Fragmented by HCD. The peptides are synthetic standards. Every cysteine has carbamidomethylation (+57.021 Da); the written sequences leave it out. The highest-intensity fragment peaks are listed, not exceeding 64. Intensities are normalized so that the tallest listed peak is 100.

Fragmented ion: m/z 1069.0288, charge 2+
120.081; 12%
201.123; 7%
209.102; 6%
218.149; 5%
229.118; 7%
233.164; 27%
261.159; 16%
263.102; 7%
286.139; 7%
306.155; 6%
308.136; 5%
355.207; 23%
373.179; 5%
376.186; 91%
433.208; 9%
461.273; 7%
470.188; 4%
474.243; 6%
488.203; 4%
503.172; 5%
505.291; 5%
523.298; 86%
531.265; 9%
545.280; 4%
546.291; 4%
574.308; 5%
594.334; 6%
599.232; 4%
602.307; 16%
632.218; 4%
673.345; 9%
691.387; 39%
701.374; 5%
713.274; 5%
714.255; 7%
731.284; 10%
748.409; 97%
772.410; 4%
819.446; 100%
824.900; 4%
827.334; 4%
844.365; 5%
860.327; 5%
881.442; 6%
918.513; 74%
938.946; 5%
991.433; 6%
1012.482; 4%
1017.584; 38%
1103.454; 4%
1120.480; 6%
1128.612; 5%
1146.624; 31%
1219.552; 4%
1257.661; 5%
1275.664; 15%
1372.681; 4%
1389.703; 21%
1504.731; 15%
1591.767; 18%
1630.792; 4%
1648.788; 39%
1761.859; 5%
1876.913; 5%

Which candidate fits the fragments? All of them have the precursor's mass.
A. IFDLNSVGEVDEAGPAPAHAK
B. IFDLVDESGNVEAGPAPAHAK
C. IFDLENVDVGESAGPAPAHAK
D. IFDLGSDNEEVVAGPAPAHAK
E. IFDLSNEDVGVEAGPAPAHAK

Option D.

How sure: 99%
Assigned peaks: 120.081 is F immonium; 201.123 is y2-NH3; 209.102 is internal AH; 218.149 is y2; 229.118 is internal DL; 233.164 is a2; 261.159 is b2; 263.102 is internal FD; 286.139 is internal DLG; 306.155 is internal PAH; 355.207 is y3; 376.186 is b3; 433.208 is internal FDLG; 474.243 is internal PAPAH; 523.298 is y5; 545.280 is internal PAPAHA; 546.291 is b5; 594.334 is y6; 691.387 is y7; 748.409 is y8; 819.446 is y9; 824.900 is y17(2+); 881.442 is y18(2+); 918.513 is y10; 938.946 is y19(2+); 991.433 is b9; 1012.482 is y20(2+); 1017.584 is y11; 1103.454 is b10-NH3; 1120.480 is b10; 1128.612 is y12-H2O; 1146.624 is y12; 1219.552 is b11; 1257.661 is y13-H2O; 1275.664 is y13; 1372.681 is y14-NH3; 1389.703 is y14; 1504.731 is y15; 1591.767 is y16; 1630.792 is y17-H2O; 1648.788 is y17; 1761.859 is y18; 1876.913 is y19